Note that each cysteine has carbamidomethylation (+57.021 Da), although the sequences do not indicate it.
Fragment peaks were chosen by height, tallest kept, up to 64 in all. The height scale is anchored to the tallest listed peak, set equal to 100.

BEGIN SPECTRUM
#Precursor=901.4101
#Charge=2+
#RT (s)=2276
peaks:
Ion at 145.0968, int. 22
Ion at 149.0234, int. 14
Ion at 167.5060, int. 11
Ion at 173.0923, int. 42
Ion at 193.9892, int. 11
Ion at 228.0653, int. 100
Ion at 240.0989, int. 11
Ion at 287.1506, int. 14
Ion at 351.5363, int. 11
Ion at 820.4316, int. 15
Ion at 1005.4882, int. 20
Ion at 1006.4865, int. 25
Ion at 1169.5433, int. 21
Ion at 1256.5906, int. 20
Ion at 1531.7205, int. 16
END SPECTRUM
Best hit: TAVNCSSDFDACLITK
How sure: high
Mods: only the fixed ones | Calculated monoisotopic mass: 1800.8022 Da | Error: +1.9 ppm | Source protein: CD59 glycoprotein (CD59, P13987) | Position in protein: 40-55 | Species: Homo sapiens
Fragment assignments: 145.0968 (a2); 173.0923 (b2); 820.4316 (y7); 1169.5433 (y10); 1256.5906 (y11)

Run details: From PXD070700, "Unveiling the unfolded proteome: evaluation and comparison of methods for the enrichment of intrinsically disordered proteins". Species: Homo sapiens. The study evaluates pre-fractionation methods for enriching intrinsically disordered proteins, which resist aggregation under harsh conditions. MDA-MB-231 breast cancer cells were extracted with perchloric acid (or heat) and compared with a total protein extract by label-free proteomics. The sample: strain: MDA-MB-231; material: cells; health: breast adenocarcinoma; medium: DMEM with 10% fetal bovine serum; extract: perchloric acid extraction (5%). Peptides were generated by digestion with trypsin. Instrument: Orbitrap Exploris 240; fragmentation: HCD.